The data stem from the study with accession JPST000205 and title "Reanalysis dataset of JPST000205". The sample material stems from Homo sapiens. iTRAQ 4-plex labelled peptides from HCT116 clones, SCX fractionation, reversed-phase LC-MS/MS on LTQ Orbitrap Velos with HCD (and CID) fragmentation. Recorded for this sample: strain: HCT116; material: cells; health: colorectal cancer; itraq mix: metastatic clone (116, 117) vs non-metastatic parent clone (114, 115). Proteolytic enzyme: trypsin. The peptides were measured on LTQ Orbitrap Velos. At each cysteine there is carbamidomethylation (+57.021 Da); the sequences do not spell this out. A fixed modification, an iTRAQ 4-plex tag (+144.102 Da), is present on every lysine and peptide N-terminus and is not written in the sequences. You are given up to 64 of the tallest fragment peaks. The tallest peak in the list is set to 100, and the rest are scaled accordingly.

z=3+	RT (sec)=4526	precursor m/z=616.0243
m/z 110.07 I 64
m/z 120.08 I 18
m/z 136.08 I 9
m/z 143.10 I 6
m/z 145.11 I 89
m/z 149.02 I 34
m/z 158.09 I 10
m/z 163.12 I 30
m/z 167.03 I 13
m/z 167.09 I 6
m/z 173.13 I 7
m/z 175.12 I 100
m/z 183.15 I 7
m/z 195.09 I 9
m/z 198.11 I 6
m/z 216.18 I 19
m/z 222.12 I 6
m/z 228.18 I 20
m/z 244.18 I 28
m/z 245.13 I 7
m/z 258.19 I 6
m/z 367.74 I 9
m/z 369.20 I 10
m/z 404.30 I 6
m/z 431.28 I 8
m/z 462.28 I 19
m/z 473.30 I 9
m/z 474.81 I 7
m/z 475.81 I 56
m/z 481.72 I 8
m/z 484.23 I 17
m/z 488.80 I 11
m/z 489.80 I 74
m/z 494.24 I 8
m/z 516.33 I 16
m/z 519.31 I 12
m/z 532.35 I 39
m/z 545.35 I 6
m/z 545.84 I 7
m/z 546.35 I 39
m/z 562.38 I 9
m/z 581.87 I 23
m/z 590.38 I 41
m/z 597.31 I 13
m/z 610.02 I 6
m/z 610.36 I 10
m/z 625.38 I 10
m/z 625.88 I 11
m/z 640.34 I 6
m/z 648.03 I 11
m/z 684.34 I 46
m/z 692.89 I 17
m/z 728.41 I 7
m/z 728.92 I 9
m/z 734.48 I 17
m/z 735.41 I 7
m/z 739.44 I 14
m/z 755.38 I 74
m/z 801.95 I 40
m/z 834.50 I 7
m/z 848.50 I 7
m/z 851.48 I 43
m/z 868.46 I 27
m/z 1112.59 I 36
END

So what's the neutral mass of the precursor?
The value is 1845.051 Da, the product of (m/z − 1.00728) and 3.

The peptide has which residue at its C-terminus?
R, arginine.

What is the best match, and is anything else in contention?
1. VFAKPFLASLDGHR, probability 0.99

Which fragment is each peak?
immonium H 110.07 | immonium F 120.08 | cleaved tag 145.11 | y1-17 158.09 | GH-28 internal 167.09 | y1 175.12 | GH internal 195.09 | a1 216.18 | b1 244.18 | PF internal 245.13 | b4^2+ 367.74 | y3 369.20 | b3 462.28 | y4 484.23 | b6^2+ 489.80 | b7^2+ 546.35 | b8^2+ 581.87 | y5 597.31 | p-18^3+ 610.02 | p-18^3+ isotope 610.36 | b9^2+ 625.38 | b9^2+ isotope 625.88 | y6 684.34 | y11^2+ 692.89 | y12^2+ 728.41 | y12^2+ isotope 728.92 | b4 734.48 | b11^2+ 739.44 | y7 755.38 | y13^2+ 801.95 | y8 868.46 | y10 1112.59

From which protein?
DDB1- and CUL4-associated factor 13 (DCAF13, Q9NV06), residues 53 to 66.